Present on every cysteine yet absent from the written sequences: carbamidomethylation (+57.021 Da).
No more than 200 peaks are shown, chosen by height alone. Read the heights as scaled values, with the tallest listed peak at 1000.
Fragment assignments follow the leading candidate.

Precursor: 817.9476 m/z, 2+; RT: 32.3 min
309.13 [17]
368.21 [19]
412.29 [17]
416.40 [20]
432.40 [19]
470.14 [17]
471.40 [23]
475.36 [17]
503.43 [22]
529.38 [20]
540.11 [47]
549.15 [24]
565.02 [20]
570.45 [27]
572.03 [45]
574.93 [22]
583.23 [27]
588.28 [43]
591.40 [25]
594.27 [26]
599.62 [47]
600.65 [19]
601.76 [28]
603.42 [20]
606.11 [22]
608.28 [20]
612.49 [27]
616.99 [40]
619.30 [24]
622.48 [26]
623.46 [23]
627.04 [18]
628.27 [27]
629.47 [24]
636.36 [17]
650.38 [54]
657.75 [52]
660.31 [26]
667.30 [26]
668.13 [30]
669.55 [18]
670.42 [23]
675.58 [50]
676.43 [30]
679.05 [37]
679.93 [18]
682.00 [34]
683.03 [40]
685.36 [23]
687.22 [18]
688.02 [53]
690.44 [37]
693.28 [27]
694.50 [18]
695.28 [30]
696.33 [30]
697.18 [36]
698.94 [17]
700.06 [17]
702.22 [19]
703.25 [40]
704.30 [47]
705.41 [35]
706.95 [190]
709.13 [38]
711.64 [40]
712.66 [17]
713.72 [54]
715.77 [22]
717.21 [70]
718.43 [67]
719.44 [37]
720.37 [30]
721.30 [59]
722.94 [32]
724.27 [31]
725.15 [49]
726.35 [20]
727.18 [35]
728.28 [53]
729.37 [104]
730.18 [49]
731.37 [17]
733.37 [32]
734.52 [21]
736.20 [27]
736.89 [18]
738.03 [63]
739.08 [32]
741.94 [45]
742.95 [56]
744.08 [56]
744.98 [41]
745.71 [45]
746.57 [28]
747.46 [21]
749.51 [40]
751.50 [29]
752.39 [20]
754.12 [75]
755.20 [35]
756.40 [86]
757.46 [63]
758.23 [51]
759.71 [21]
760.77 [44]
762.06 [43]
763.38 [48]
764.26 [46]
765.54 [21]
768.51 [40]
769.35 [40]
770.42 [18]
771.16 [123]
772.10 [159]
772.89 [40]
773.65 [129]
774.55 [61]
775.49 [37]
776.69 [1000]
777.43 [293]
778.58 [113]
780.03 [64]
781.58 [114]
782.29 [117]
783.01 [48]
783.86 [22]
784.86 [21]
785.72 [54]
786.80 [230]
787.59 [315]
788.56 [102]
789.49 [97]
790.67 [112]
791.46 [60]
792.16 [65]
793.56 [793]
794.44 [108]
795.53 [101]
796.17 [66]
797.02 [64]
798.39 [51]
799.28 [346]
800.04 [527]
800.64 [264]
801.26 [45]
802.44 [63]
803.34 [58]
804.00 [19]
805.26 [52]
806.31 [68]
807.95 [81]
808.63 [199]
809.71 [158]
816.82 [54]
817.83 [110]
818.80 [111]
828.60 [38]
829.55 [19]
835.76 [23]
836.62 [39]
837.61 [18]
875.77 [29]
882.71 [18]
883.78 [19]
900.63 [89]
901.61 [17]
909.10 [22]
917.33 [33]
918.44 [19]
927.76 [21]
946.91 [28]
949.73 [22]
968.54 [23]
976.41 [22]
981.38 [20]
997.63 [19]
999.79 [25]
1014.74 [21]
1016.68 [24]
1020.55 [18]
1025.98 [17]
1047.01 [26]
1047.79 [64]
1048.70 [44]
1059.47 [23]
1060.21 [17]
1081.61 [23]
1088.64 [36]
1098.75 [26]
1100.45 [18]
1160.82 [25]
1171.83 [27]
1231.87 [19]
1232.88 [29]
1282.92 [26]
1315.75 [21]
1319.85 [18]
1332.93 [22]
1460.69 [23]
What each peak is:
787.59 → y6
900.63 → y7 +I
588.28 → b6
788.56 → y6 13C
901.61 → y7 13C
Proposed peptide: SNTTAIFINQIREK
Chance of being right: 0.60
Also possible: SNTTALFINQIREK 0.30
Precursor neutral mass: 1633.881 Da

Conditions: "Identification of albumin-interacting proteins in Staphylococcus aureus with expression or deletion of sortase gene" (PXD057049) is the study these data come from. The sample was sourced from Staphylococcus aureus. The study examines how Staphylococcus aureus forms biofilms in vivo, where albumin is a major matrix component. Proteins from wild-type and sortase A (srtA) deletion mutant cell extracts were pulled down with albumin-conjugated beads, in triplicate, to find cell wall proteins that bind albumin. Experimental condition: genotype: srtA deletion; treatment: albumin bait; extract: albumin pull-down. The enzyme used for digestion was trypsin. MS instrument: LTQ Orbitrap Elite | fragmentation: CID. MS2 resolution: low (0.5 m/z tolerance).